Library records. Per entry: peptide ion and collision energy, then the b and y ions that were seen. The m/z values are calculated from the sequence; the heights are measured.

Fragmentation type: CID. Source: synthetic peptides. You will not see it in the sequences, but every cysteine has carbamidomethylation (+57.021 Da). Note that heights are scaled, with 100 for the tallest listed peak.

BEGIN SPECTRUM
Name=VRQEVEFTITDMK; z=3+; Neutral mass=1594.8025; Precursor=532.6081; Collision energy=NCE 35
192.621/1 "b3++"
197.094/4 "y3++"
256.177/10 "b2"
257.143/8 "b4++"
278.153/26 "y2"
304.160/22 "y5++"
306.677/10 "b5++"
354.683/14 "y6++"
371.198/22 "b6++"
384.235/7 "b3"
393.180/21 "y3"
428.218/42 "y7++"
444.732/43 "b7++"
492.739/5 "y8++"
494.228/57 "y4"
495.256/100 "b8++"
513.278/25 "b4"
551.798/22 "b9++"
602.322/21 "b10++"
607.312/44 "y5"
612.346/16 "b5"
659.836/23 "b11++"
670.824/3 "y11++"
708.360/34 "y6"
725.356/17 "b12++"
741.389/35 "b6"
748.874/7 "y12++"
855.428/26 "y7"
888.457/4 "b7"
984.471/7 "y8"
989.505/4 "b8"
1083.539/1 "y9"
1102.589/1 "b9"
1203.637/1 "b10"
END SPECTRUM

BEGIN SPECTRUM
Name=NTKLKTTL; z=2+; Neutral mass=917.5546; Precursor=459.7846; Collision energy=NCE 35
132.102/2 "y1"
216.098/28 "b2"
229.142/1 "b4++"
233.150/25 "y2"
288.192/1 "y5++"
293.190/1 "b5++"
334.197/14 "y3"
343.713/13 "b6++"
344.193/15 "b3"
352.239/25 "y6++"
394.237/34 "b7++"
402.763/59 "y7++"
462.292/10 "y4"
575.376/100 "y5"
585.372/31 "b5"
686.420/17 "b6"
703.471/93 "y6"
787.467/7 "b7"
804.519/8 "y7"
END SPECTRUM

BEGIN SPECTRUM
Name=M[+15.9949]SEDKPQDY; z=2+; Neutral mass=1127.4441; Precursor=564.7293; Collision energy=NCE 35
182.081/11 "y1"
235.075/16 "b2"
297.108/26 "y2"
352.650/1 "b6++"
364.117/14 "b3"
383.174/2 "y6++"
416.679/4 "b7++"
425.167/15 "y3"
447.696/5 "y7++"
474.192/100 "b8++"
479.144/13 "b4"
522.219/25 "y4"
607.239/9 "b5"
650.314/12 "y5"
704.292/3 "b6"
765.341/29 "y6"
832.351/41 "b7"
894.384/20 "y7"
947.378/12 "b8"
981.416/4 "y8"
END SPECTRUM

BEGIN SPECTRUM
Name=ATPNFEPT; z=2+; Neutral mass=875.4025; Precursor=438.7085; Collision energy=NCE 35
173.092/37 "b2"
217.118/5 "y2"
270.145/1 "b3"
346.161/27 "y3"
384.188/4 "b4"
493.229/2 "y4"
531.256/37 "b5"
607.272/1 "y5"
660.299/9 "b6"
704.325/100 "y6"
757.352/1 "b7"
805.373/1 "y7"
END SPECTRUM

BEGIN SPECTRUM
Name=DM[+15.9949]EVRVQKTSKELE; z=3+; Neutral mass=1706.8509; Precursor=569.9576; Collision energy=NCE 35
261.145/6 "y2"
263.070/10 "b2"
303.161/1 "y5++"
324.145/3 "b5++"
353.685/1 "y6++"
390.187/1 "y3"
392.112/8 "b3"
417.732/4 "y7++"
437.708/5 "b7++"
491.181/4 "b4"
501.755/4 "b8++"
518.282/3 "y4"
552.279/13 "b9++"
595.795/2 "b10++"
605.314/9 "y5"
609.346/14 "y10++"
647.282/5 "b5"
658.880/38 "y11++"
659.843/14 "b11++"
706.362/28 "y6"
723.402/100 "y12++"
724.364/31 "b12++"
746.350/5 "b6"
780.906/39 "b13++"
834.457/12 "y7"
874.409/11 "b7"
962.515/1 "y8"
1002.504/1 "b8"
1061.584/1 "y9"
1190.583/1 "b10"
END SPECTRUM

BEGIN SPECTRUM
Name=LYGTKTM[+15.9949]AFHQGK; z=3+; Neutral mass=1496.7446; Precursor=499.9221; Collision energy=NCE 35
147.113/1 "y1"
204.134/1 "y2"
235.130/1 "y4++"
277.155/5 "b2"
308.664/1 "y5++"
332.193/1 "y3"
334.176/1 "b3"
344.182/1 "y6++"
406.205/1 "b7++"
417.700/1 "y7++"
435.224/1 "b4"
441.723/1 "b8++"
468.224/1 "y8++"
469.252/1 "y4"
515.257/1 "b9++"
532.271/1 "y9++"
563.319/1 "b5"
582.795/2 "y10++"
583.787/1 "b10++"
611.306/100 "y11++"
616.320/1 "y5"
647.816/1 "b11++"
664.366/1 "b6"
676.327/1 "b12++"
687.357/1 "y6"
692.838/22 "y12++"
811.402/1 "b7"
834.393/1 "y7"
882.439/1 "b8"
935.440/1 "y8"
1029.507/1 "b9"
1063.535/1 "y9"
1166.566/1 "b10"
END SPECTRUM

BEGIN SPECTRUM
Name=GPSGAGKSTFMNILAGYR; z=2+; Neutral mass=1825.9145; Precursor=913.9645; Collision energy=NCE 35
299.135/1 "b4"
338.182/2 "y2"
370.172/7 "b5"
372.188/1 "b9++"
395.204/11 "y3"
427.194/6 "b6"
466.241/17 "y4"
511.242/1 "b11++"
555.289/22 "b7"
568.264/1 "b12++"
579.325/23 "y5"
593.308/1 "y10++"
636.824/1 "y11++"
642.321/6 "b8"
681.348/1 "b14++"
692.409/12 "y6"
700.871/3 "y12++"
729.382/13 "y13++"
743.368/8 "b9"
745.377/1 "b16++"
764.901/6 "y14++"
793.411/32 "y15++"
806.452/17 "y7"
826.909/2 "b17++"
836.927/16 "y16++"
885.454/14 "y17++"
890.437/11 "b10"
937.492/26 "y8"
1021.477/8 "b11"
1084.561/26 "y9"
1135.520/5 "b12"
1185.609/39 "y10"
1248.604/12 "b13"
1272.641/100 "y11"
1361.688/11 "b14"
1400.735/10 "y12"
1432.725/10 "b15"
1457.757/17 "y13"
1489.747/1 "b16"
1528.794/2 "y14"
1585.816/2 "y15"
1652.810/5 "b17"
1672.848/3 "y16"
END SPECTRUM

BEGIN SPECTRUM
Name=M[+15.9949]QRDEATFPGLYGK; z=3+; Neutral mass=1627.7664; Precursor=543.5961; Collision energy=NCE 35
204.134/2 "y2"
269.155/2 "y5++"
274.118/1 "b4++"
276.101/4 "b2"
317.682/47 "y6++"
338.640/3 "b5++"
367.198/4 "y3"
374.158/17 "b6++"
391.216/21 "y7++"
424.682/20 "b7++"
432.202/2 "b3"
441.740/5 "y8++"
477.258/1 "y9++"
480.282/10 "y4"
498.216/51 "b8++"
537.303/95 "y5"
547.229/1 "b4"
575.253/4 "b10++"
631.795/3 "b11++"
634.356/100 "y6"
676.272/3 "b5"
677.344/6 "y12++"
713.327/7 "b12++"
741.373/4 "y13++"
741.838/4 "b13++"
747.309/8 "b6"
781.424/13 "y7"
848.357/14 "b7"
882.472/9 "y8"
953.509/1 "y9"
995.425/16 "b8"
END SPECTRUM

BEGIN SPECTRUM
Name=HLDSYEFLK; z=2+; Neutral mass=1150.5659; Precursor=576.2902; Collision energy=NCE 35
227.108/1 "b4++"
251.150/34 "b2"
260.197/4 "y2"
308.640/1 "b5++"
350.189/6 "y5++"
366.177/5 "b3"
373.161/1 "b6++"
407.265/13 "y3"
446.695/1 "b7++"
451.219/3 "y7++"
453.209/1 "b4"
503.237/1 "b8++"
507.761/1 "y8++"
536.308/3 "y4"
616.273/2 "b5"
699.371/3 "y5"
745.315/21 "b6"
786.403/20 "y6"
892.384/23 "b7"
901.430/100 "y7"
1005.468/23 "b8"
1014.514/35 "y8"
END SPECTRUM

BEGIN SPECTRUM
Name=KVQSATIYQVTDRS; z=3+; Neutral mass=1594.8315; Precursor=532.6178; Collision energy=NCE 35
189.093/1 "y3++"
222.134/1 "b4++"
228.171/2 "b2"
239.616/1 "y4++"
262.151/3 "y2"
289.151/8 "y5++"
308.177/1 "b6++"
353.180/7 "y6++"
356.229/9 "b3"
364.719/3 "b7++"
377.178/22 "y3"
434.712/29 "y7++"
443.261/14 "b4"
446.250/19 "b8++"
478.226/100 "y4"
491.254/9 "y8++"
510.280/39 "b9++"
514.298/33 "b5"
541.777/2 "y9++"
559.814/62 "b10++"
577.294/54 "y5"
577.296/54 "y10++"
610.338/14 "b11++"
615.346/8 "b6"
620.812/3 "y11++"
684.841/2 "y12++"
705.353/23 "y6"
728.430/41 "b7"
734.376/2 "y13++"
745.902/96 "b13++"
868.416/5 "y7"
891.493/12 "b8"
981.500/1 "y8"
1019.552/10 "b9"
1082.548/1 "y9"
1118.620/1 "b10"
END SPECTRUM

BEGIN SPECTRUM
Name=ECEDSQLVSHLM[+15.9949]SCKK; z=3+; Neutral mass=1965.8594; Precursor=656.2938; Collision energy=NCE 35
218.123/1 "y3++"
275.208/1 "y2"
290.081/2 "b2"
335.157/2 "y5++"
391.699/3 "y6++"
419.123/1 "b3"
435.238/1 "y3"
460.228/9 "y7++"
503.744/59 "y8++"
522.270/3 "y4"
534.150/1 "b4"
553.278/50 "y9++"
609.820/40 "y10++"
621.182/3 "b5"
649.788/1 "b11++"
669.306/2 "y5"
673.850/26 "y11++"
717.366/62 "y12++"
723.305/1 "b12++"
749.241/2 "b6"
766.821/3 "b13++"
774.879/83 "y13++"
782.390/2 "y6"
839.400/100 "y14++"
862.325/2 "b7"
910.884/4 "b15++"
919.416/4 "y15++"
919.449/4 "y7"
961.393/2 "b8"
1006.481/1 "y8"
1048.425/1 "b9"
1105.549/1 "y9"
1185.484/1 "b10"
END SPECTRUM